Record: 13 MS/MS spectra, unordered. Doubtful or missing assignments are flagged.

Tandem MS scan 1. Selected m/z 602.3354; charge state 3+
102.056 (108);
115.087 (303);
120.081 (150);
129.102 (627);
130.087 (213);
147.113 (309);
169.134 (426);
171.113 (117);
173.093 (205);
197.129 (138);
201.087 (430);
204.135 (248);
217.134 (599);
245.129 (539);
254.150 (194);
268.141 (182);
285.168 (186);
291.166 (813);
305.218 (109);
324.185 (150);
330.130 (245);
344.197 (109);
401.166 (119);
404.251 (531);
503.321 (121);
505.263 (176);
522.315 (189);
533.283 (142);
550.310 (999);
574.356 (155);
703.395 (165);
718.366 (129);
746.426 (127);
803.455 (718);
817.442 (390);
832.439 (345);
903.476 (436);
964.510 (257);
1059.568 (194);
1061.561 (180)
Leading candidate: QRPPAPVGVAEEAVISGK - 99%
Chemical formula: C79H133N23O25
Error: +0.0 ppm
Source protein: DUF5666 domain-containing protein (H16_A0496, Q0KEC5)
Neutral mass: 1803.984 Da
Fragment ions:
102.056 → immonium E
129.102 → y1-H2O
130.087 → y1-NH3
147.113 → y1
169.134 → int(PV-CO)
171.113 → int(VA)
173.093 → int(AE-CO)
197.129 → int(PV)
201.087 → int(AE)
204.135 → y2
254.150 → int(PVG)
268.141 → b2-NH3
285.168 → b2
291.166 → y3
324.185 → b6++
330.130 → int(AEE)
401.166 → int(AEEA)
404.251 → y4
503.321 → y5
522.315 → a5
533.283 → b5-NH3
550.310 → b5
574.356 → y6
703.395 → y7
746.426 → b7
803.455 → b8
832.439 → y8
903.476 → y9
1059.568 → y11

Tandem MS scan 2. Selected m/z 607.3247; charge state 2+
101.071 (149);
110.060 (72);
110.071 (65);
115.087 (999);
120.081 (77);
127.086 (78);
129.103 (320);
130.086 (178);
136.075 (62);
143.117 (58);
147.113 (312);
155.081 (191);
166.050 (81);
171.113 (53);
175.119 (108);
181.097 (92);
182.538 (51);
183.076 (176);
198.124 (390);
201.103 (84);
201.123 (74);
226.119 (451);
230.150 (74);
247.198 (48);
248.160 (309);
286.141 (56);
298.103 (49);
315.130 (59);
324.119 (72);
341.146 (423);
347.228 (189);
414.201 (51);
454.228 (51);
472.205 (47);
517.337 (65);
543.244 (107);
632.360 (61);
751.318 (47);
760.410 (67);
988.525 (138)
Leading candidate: [Delta:H(2)C(2)]-AQDLQDAVVTK - 85%
Error: -0.1 ppm
Neutral mass: 1212.635 Da
Fragment ions:
101.071 → immonium Q
129.103 → y1-H2O
130.086 → y1-NH3
143.117 → int(AV-CO)
147.113 → y1
171.113 → int(AV)
198.124 → a2
201.123 → int(VT)
226.119 → b2
230.150 → y2-H2O
248.160 → y2
286.141 → int(DAV)
315.130 → int(QDA)
324.119 → b3-NH3
341.146 → b3
347.228 → y3
454.228 → b4
472.205 → int(DLQD)
517.337 → y5
632.360 → y6
751.318 → b7-NH3
760.410 → y7
988.525 → y9

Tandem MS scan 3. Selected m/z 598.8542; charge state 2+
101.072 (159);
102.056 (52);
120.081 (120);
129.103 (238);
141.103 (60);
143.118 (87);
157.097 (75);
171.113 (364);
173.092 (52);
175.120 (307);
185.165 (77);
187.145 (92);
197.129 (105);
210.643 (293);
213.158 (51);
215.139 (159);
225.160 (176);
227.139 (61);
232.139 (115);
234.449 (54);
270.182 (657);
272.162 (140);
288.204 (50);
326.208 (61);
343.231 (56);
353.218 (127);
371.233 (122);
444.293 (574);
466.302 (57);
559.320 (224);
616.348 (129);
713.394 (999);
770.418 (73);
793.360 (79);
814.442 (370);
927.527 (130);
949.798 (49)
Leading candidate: LGVLTPGN[Deamidated]GVLR - 99%
Chemical formula: C53H93N15O16
Error: +1.1 ppm
Source protein: Outer membrane protein assembly factor BamB (bamB, Q0K965)
Neutral mass: 1195.694 Da
Fragment ions:
129.103 → int(GV-CO)
143.118 → a2
157.097 → int(GV)
171.113 → b2
175.120 → y1
185.165 → int(VL-CO)
187.145 → int(LT-CO)
197.129 → int(LT-H2O)
213.158 → int(VL)
215.139 → int(LT)
270.182 → b3
288.204 → y2
444.293 → y4
466.302 → b5-H2O
559.320 → y5
616.348 → y6
713.394 → y7
814.442 → y8
927.527 → y9

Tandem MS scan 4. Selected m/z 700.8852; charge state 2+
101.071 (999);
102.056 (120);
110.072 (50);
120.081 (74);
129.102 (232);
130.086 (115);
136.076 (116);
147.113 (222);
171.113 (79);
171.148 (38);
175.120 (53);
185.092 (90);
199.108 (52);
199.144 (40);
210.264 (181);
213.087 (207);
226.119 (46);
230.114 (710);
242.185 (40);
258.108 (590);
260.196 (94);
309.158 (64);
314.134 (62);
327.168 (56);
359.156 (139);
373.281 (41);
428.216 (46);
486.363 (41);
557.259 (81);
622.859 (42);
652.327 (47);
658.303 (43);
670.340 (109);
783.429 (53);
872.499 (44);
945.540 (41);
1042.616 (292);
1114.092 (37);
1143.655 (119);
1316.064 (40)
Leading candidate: [Carbamidomethyl]-AETPTQTEIIIK - 70%
Neutral mass: 1399.756 Da
Fragment ions:
101.071 → a1
102.056 → immonium E
129.102 → y1-H2O
130.086 → y1-NH3
147.113 → y1
171.113 → int(TP-CO)
199.108 → int(TP)
230.114 → a2
242.185 → y2-H2O
258.108 → b2
260.196 → y2
309.158 → int(PTQ-H2O)
327.168 → int(PTQ)
359.156 → b3
373.281 → y3
428.216 → int(TPTQ)
486.363 → y4
557.259 → b5
670.340 → int(PTQTEI)
1042.616 → y9
1143.655 → y10

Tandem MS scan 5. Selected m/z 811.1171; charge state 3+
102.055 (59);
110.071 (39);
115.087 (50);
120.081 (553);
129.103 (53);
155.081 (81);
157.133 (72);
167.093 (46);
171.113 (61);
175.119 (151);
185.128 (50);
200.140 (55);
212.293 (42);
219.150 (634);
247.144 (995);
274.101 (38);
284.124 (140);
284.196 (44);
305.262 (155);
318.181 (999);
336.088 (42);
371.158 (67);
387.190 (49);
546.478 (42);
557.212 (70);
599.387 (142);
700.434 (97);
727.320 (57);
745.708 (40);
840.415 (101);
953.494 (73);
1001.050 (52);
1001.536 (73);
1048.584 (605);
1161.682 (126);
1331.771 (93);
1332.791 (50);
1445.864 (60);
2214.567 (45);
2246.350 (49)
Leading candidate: FVALPGESGELGILPGH[Carbamidomethyl]TPLITR - 40%
Neutral mass: 2430.329 Da
Fragment ions:
102.055 → immonium E
110.071 → immonium H
120.081 → immonium F
155.081 → int(PG)
157.133 → int(AL-CO)
171.113 → int(VA)
175.119 → y1
185.128 → int(AL)
219.150 → a2
247.144 → b2
274.101 → int(GES)
284.124 → int(PGE)
284.196 → int(VAL)
318.181 → b3
371.158 → int(PGES)
387.190 → int(SGEL)
599.387 → y5
700.434 → y6
840.415 → b9-H2O
1001.050 → y19++
1048.584 → y9
1161.682 → y10
1331.771 → y12

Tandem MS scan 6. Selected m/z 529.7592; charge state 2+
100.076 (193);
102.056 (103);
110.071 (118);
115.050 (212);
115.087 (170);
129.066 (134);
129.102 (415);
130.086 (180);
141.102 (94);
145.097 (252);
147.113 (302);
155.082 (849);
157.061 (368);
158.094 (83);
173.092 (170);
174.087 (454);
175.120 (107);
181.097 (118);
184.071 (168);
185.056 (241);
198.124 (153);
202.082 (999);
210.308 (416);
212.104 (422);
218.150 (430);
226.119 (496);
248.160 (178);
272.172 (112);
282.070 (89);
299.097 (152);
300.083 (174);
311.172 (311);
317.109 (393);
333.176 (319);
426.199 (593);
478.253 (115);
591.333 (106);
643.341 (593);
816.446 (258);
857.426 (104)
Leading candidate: NSDVPNVN[Deamidated]AK - 98%
Chemical formula: C43H71N13O18
Error: -0.1 ppm
Neutral mass: 1057.504 Da
Fragment ions:
129.102 → y1-H2O
130.086 → y1-NH3
147.113 → y1
174.087 → a2
184.071 → b2-H2O
185.056 → b2-NH3
202.082 → b2
212.104 → int(PN)
218.150 → y2
299.097 → b3-H2O
300.083 → b3-NH3
311.172 → int(VPN)
317.109 → b3
333.176 → y3
426.199 → int(DVPN)
643.341 → y6

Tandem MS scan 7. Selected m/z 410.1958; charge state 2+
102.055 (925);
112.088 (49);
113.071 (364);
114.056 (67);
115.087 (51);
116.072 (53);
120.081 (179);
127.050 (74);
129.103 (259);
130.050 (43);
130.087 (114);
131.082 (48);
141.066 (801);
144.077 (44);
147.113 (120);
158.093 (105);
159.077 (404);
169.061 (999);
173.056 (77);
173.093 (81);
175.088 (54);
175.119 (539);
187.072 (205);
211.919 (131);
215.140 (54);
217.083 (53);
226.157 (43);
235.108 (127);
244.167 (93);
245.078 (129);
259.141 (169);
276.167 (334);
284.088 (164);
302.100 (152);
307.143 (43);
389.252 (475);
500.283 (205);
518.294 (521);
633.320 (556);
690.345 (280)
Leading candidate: [Acetyl]-SGDELTR - 90%
Chemical formula: C32H54N10O15
Error: +0.0 ppm
Source protein: Polyhydroxyalkanoate synthesis repressor PhaR (phaR, Q0KBP6)
Neutral mass: 818.377 Da
Fragment ions:
102.055 → a1
112.088 → immonium R-NH3
130.050 → b1
158.093 → y1-NH3
159.077 → a2
169.061 → b2-H2O
173.056 → int(GD)
175.119 → y1
187.072 → b2
215.140 → int(LT)
217.083 → int(DE-CO)
245.078 → int(DE)
259.141 → y2-NH3
276.167 → y2
284.088 → b3-H2O
302.100 → b3
389.252 → y3
500.283 → y4-H2O
518.294 → y4
633.320 → y5
690.345 → y6

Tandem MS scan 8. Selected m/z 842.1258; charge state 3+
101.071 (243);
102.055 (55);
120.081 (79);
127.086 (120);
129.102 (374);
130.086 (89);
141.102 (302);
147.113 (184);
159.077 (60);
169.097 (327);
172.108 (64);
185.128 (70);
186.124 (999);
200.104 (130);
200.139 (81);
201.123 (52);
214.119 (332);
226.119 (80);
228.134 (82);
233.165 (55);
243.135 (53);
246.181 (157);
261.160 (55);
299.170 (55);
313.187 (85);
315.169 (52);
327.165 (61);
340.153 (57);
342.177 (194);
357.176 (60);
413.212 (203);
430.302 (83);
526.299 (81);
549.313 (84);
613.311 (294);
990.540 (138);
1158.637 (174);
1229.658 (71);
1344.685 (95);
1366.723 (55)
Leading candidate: NVQALVENLAKN[Deamidated]APAGSESTVAIVK - 75% / NVQALVEN[Deamidated]LAKNAPAGSESTVAIVK - 15%
Source protein: Phasin (phaP1, Q0KBV4)
Neutral mass: 2523.356 Da
Fragment ions (top candidate):
101.071 → immonium Q
102.055 → immonium E
129.102 → y1-H2O
130.086 → y1-NH3
141.102 → int(AP-CO)
147.113 → y1
169.097 → int(AP)
172.108 → int(QA-CO)
185.128 → int(AL)
186.124 → a2
200.104 → int(QA)
200.139 → int(AK)
201.123 → int(TV)
214.119 → b2
226.119 → int(PAG)
228.134 → int(VQ)
246.181 → y2
299.170 → int(VQA)
313.187 → int(QAL)
342.177 → b3
357.176 → int(ENL)
413.212 → b4
430.302 → y4
526.299 → b5
990.540 → y10
1158.637 → y12
1229.658 → y13
1344.685 → y14
1366.723 → b13

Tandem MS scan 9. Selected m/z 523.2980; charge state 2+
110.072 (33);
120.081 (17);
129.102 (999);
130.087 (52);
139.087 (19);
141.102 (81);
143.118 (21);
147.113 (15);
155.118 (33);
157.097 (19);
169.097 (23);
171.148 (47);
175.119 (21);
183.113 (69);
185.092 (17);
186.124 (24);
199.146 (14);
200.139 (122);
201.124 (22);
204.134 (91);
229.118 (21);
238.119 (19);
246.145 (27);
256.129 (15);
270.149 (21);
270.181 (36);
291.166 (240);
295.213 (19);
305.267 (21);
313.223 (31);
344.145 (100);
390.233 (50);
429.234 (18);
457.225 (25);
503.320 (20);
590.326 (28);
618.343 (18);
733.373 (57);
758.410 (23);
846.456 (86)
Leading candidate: no confident match
Neutral mass: 1044.581 Da

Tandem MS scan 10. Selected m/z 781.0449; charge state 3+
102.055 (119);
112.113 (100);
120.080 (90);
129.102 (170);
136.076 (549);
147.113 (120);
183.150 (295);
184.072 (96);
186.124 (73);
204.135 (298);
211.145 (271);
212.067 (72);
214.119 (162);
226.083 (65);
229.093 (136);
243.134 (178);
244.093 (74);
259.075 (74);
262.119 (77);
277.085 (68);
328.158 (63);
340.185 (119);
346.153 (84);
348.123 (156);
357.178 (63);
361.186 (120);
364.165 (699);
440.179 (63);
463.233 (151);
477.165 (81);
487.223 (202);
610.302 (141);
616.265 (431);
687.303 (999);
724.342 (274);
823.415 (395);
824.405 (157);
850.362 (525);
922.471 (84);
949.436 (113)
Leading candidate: [Delta:H(2)C(2)]-LAEM[Oxidation]EAYVLENNVVNFVC[Carbamidomethyl]GK - 90%
Error: -0.1 ppm
Source protein: Trigger factor (tig, Q0KBK5)
Neutral mass: 2340.113 Da
Fragment ions:
102.055 → immonium E
112.113 → a1
120.080 → immonium F
129.102 → y1-H2O
136.076 → immonium Y
147.113 → y1
183.150 → a2
186.124 → y2-H2O
204.135 → y2
211.145 → b2
214.119 → int(NV)
226.083 → int(EN-H2O)
229.093 → int(NN)
243.134 → int(LE)
244.093 → int(EN)
259.075 → int(EM[Oxidation]-H2O)
262.119 → int(NF)
277.085 → int(EM[Oxidation])
340.185 → b3
346.153 → y3-H2O
348.123 → int(AEM[Oxidation])
357.178 → int(LEN)
361.186 → int(VNF)
364.165 → y3
463.233 → y4
477.165 → int(AEM[Oxidation]E)
487.223 → b4
610.302 → y5
616.265 → b5
687.303 → b6
724.342 → y6
823.415 → y7
850.362 → b7
922.471 → y8
949.436 → b8

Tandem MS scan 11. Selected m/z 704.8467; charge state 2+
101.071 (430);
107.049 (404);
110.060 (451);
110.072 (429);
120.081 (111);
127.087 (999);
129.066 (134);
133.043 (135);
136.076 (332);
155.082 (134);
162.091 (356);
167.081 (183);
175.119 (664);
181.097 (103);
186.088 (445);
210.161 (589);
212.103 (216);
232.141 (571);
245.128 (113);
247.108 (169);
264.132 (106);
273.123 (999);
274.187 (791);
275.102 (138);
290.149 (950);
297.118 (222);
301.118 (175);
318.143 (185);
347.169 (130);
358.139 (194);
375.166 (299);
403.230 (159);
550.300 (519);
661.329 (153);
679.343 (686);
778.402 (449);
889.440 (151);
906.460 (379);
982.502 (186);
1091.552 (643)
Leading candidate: [Delta:H(2)C(2)]-QYGQQVEFEVR - 85%
Error: +0.4 ppm
Source protein: Trigger factor (tig, Q0KBK5)
Neutral mass: 1407.679 Da
Fragment ions:
101.071 → immonium Q
120.081 → immonium F
127.087 → a1
136.076 → immonium Y
155.082 → b1
175.119 → y1
186.088 → int(GQ)
274.187 → y2
290.149 → a2
301.118 → b2-NH3
318.143 → b2
347.169 → a3
358.139 → b3-NH3
375.166 → b3
403.230 → y3
550.300 → y4
661.329 → y5-H2O
679.343 → y5
778.402 → y6
889.440 → y7-NH3
906.460 → y7
1091.552 → y9

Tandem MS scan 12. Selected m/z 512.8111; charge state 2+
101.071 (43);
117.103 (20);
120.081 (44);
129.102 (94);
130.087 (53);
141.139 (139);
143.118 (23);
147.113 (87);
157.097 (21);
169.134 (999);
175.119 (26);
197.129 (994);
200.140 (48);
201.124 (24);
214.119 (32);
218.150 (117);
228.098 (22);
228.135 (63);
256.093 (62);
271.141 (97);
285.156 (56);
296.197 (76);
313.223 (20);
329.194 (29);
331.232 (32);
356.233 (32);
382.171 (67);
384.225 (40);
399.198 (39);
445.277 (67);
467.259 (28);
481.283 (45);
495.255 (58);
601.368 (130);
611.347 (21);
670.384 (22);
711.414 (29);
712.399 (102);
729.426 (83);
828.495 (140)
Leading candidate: [Delta:H(2)C(2)]-VAVQGVNIAK - 85%
Error: -0.0 ppm
Source protein: Large ribosomal subunit protein uL24 (rplX, Q0K630)
Neutral mass: 1023.608 Da
Fragment ions:
101.071 → immonium Q
129.102 → y1-H2O
130.087 → y1-NH3
147.113 → y1
157.097 → int(GV)
169.134 → a2
197.129 → b2
200.140 → y2-H2O
201.124 → y2-NH3
214.119 → int(VN)
218.150 → y2
228.135 → int(VQ)
271.141 → int(GVN)
285.156 → int(VQG)
296.197 → b3
313.223 → y3-H2O
331.232 → y3
384.225 → int(VQGV)
399.198 → int(QGVN)
445.277 → y4
601.368 → y6
712.399 → y7-NH3
729.426 → y7
828.495 → y8

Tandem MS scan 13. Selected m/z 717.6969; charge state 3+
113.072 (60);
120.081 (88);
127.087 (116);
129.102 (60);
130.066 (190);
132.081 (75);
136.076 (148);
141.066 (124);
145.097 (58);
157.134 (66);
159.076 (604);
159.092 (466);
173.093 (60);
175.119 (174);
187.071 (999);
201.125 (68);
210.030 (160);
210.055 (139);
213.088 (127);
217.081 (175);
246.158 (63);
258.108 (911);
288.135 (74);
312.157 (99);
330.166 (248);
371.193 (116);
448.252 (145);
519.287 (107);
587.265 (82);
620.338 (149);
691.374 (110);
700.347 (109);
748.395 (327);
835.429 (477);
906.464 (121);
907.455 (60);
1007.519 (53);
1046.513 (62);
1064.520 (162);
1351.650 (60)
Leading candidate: DAALSELVWTGTASGATATTAR at M+1 - 99%
Chemical formula: C91H148N26O34
Source protein: Hypothetical secreted protein containing a LysM domain (H16_B2196, Q0JZ46)
Neutral mass: 2150.069 Da (M+1 peak)
Fragment ions:
145.097 → int(TA-CO)
159.076 → a2
159.092 → immonium W
173.093 → int(TA)
175.119 → y1
187.071 → b2
201.125 → int(LS)
217.081 → int(SE)
246.158 → y2
258.108 → b3
288.135 → int(WT)
312.157 → int(LSE-H2O)
330.166 → int(LSE)
371.193 → b4
448.252 → y4
519.287 → y5
587.265 → b6
620.338 → y6
691.374 → y7
700.347 → b7
748.395 → y8
835.429 → y9
906.464 → y10
1007.519 → y11
1046.513 → y12-H2O
1064.520 → y12
1351.650 → y14

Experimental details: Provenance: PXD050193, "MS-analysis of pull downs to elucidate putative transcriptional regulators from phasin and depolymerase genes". Taxon: Cupriavidus necator H16. Protease for the digest: trypsin. Note that the instrument was Q Exactive HF. The peak lists were processed by MaxQuant, which moves fragments of known charge to their 1+ m/z.